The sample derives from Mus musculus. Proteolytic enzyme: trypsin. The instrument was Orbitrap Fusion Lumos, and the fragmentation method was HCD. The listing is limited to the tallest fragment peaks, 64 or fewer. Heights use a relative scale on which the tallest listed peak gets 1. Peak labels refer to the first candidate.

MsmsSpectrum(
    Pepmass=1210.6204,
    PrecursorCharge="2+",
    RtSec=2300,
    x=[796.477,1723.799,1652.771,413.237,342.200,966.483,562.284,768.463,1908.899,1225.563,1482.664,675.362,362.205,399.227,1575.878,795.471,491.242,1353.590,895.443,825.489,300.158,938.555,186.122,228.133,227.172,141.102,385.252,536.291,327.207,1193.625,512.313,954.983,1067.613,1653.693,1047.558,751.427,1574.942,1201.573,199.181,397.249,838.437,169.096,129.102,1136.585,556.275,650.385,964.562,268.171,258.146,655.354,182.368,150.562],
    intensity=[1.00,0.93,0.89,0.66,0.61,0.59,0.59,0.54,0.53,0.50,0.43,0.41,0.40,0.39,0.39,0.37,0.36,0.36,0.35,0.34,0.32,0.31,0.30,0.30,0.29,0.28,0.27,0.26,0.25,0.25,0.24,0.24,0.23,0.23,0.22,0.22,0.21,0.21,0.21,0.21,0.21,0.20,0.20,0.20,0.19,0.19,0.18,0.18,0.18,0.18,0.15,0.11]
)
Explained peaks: 362.205 = y3 | 491.242 = y4 | 562.284 = y5 | 675.362 = y6 | 838.437 = y7 | 895.443 = y8 | 966.483 = y9 | 1225.563 = y12 | 1482.664 = y14 | 1652.771 = y16 | 1723.799 = y17 | 1908.899 = y18 | 954.983 = y18^2 | 227.172 = b2 | 342.200 = b3 | 413.237 = b4 | 512.313 = b5 | 768.463 = b7 | 825.489 = b8 | 938.555 = b9 | 1067.613 = b10 | 129.102 = y1-18 | 258.146 = y2-17 | 751.427 = b7-17 | 199.181 = a2
Likeliest peptide: IIDAVK(cam)AGLEQGSDAGYLAESQK (90%)
PTMs: carbamidomethylation on K6 | Backbone bonds with an ion: 17 of 22 | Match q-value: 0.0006 | From protein: Trifunctional enzyme subunit alpha, mitochondrial (Hadha, Q8BMS1) | Position in protein: 304-326 | Precursor neutral mass: 2419.226 Da